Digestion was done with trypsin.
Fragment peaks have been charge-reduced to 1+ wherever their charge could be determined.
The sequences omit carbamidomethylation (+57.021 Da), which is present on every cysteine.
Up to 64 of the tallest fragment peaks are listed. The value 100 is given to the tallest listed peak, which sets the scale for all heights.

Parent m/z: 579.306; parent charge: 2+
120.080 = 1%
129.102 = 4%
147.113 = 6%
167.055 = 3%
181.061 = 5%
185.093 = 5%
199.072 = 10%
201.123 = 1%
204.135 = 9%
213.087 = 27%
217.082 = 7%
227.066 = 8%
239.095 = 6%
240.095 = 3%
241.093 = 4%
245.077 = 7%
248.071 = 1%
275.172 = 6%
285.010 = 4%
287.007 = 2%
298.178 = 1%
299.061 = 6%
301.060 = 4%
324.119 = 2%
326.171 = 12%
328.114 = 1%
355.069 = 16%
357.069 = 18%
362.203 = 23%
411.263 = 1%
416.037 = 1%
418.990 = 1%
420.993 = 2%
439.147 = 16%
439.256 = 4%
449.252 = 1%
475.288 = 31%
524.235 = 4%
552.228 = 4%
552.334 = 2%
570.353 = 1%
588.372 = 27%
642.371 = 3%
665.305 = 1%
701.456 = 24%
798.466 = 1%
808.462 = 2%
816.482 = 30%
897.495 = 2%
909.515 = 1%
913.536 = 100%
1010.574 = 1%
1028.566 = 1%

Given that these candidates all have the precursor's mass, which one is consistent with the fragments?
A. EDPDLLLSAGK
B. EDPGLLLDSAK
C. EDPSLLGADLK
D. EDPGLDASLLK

A; EDPDLLLSAGK. b and y ions matched to peaks: 11 for A, 5 for B, 5 for C and 5 for D.

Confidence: almost certain
Peak labels: y1 147.113; y2 204.135; y3 275.172; y4 362.203; y5 475.288; y6 588.372; y7 701.456; y8 816.482; y9 913.536; y10 1028.566; b2 245.077; y1-H2O 129.102; y8-H2O 798.466; b2-H2O 227.066; b3-H2O 324.119; b4-H2O 439.147; b5-H2O 552.228; a2 217.082; internal DP-CO 185.093; internal LS 201.123; internal DP 213.087; internal PDL 326.171; internal DPD 328.114; internal PDLL 439.256